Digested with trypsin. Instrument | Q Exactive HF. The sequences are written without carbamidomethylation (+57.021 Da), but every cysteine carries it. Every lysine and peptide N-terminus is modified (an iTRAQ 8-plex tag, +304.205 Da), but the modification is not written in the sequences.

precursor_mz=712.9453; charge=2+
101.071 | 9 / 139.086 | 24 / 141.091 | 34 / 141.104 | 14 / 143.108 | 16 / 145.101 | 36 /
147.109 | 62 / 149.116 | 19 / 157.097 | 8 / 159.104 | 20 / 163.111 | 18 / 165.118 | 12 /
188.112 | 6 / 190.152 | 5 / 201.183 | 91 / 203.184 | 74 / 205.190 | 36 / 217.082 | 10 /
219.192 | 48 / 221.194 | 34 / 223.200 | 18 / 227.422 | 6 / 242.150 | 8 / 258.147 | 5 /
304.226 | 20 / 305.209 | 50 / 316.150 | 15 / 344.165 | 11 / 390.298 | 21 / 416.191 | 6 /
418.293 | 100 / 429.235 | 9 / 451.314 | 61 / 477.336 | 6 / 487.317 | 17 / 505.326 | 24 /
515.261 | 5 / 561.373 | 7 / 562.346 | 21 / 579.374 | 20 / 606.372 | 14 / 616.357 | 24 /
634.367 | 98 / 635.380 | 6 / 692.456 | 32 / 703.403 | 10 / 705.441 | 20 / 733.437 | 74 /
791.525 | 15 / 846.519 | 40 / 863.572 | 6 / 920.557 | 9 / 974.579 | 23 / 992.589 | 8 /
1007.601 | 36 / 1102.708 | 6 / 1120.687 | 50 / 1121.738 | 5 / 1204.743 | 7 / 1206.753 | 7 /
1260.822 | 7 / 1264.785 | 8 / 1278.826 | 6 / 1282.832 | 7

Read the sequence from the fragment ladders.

At charge 2+, a precursor m/z of 712.9453 gives a neutral mass of 1423.876 Da.

y ladder, read from the C-terminal end, beginning with water plus a proton (19.018):
y1 451.314: +432.296 = K(+304.21)
y2 579.374: +128.060 = Q
y3 692.456: +113.082 = L/I
y4 791.525: +99.069 = V
y5 920.557: +129.032 = E
y6 1007.601: +87.044 = S
MH+ minus the last y ion: 417.28 = L/I with the terminal +304.21

Take a proton (1.007) as the start and read the b series from the N-terminus:
b1 418.293: +417.286 = L/I with the terminal +304.21
b2 505.326: +87.033 = S
b3 634.367: +129.041 = E
b4 733.437: +99.070 = V
b5 846.519: +113.082 = L/I
b6 974.579: +128.060 = Q
Spacing between the final b ion and MH+ minus water: 432.29 = K(+304.21)

We match the spectrum to ISEVLQK, calculated mass 1423.886 Da. Telling L from I takes more than these masses.

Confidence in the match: 0.99
Ions assigned:
m/z 101.071: immonium Q
m/z 217.082: internal SE
m/z 242.150: internal LQ
m/z 305.209: cleaved tag
m/z 316.150: internal SEV
m/z 390.298: a(1)
m/z 418.293: b(1)
m/z 429.235: internal SEVL
m/z 451.314: y(1)
m/z 477.336: a(2)
m/z 487.317: b(2)-H2O
m/z 505.326: b(2)
m/z 562.346: y(2)-NH3
m/z 579.374: y(2)
m/z 606.372: a(3)
m/z 616.357: b(3)-H2O
m/z 634.367: b(3)
m/z 692.456: y(3)
m/z 705.441: a(4)
m/z 733.437: b(4)
m/z 791.525: y(4)
m/z 846.519: b(5)
m/z 920.557: y(5)
m/z 974.579: b(6)
m/z 1007.601: y(6)